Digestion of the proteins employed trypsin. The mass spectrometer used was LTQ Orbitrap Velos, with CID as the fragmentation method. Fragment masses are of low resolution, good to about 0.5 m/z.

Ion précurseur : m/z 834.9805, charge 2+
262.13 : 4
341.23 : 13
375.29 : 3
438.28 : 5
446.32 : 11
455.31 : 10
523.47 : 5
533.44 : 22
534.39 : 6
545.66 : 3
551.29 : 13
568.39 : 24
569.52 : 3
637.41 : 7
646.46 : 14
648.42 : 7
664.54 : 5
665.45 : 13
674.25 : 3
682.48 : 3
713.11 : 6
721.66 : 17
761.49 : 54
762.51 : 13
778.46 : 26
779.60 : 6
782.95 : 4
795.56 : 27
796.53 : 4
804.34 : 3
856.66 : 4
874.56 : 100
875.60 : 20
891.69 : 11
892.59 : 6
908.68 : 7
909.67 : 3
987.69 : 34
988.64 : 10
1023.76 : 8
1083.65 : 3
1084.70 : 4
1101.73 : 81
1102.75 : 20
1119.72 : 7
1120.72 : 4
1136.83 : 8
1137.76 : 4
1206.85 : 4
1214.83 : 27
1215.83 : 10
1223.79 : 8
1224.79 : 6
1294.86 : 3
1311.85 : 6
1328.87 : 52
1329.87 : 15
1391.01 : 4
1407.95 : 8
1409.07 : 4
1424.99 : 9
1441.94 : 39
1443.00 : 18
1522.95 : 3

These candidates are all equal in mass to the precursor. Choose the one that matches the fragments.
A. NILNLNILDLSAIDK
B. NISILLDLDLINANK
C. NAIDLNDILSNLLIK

A.

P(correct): 99%
Peaks accounted for: 874.56 y(8), 1101.73 y(10), 761.49 y(7), 1328.87 y(12), 1441.94 y(13), 987.69 y(9), 1214.83 y(11), 795.56 b(7), 568.39 b(5), 533.44 y(5), 875.60 y(8) M+1, 1102.75 y(10) M+1, 1443.00 y(13) M+1, 721.66 y(13)++, 1329.87 y(12) M+1, 646.46 y(6), 762.51 y(7) M+1, 665.45 b(6)-NH3, 551.29 y(10)++ or b(5)-NH3, 341.23 b(3), 446.32 y(4), 891.69 b(8)-NH3, 988.64 y(9) M+1, 455.31 b(4), 1215.83 y(11) M+1, 1407.95 b(13), 1136.83 b(10), 1023.76 b(9), 1223.79 b(11), 908.68 b(8), 1119.72 b(10)-NH3, 534.39 y(5) M+1, 1224.79 b(11) M+1, 1311.85 y(12)-NH3, 892.59 b(8)-NH3 M+1, 438.28 b(4)-NH3, 664.54 b(6)-H2O, 796.53 b(7) M+1, 1409.07 b(13) M+1, 1137.76 b(10) M+1, 1206.85 b(11)-NH3, 1391.01 b(13)-NH3, 856.66 y(8)-H2O, 262.13 y(2), 1084.70 y(10)-NH3, 1120.72 b(10)-NH3 M+1, 909.67 b(8) M+1, 1294.86 b(12), 375.29 y(3), 1522.95 b(14), 682.48 b(6), 1083.65 y(10)-H2O, 569.52 b(5) M+1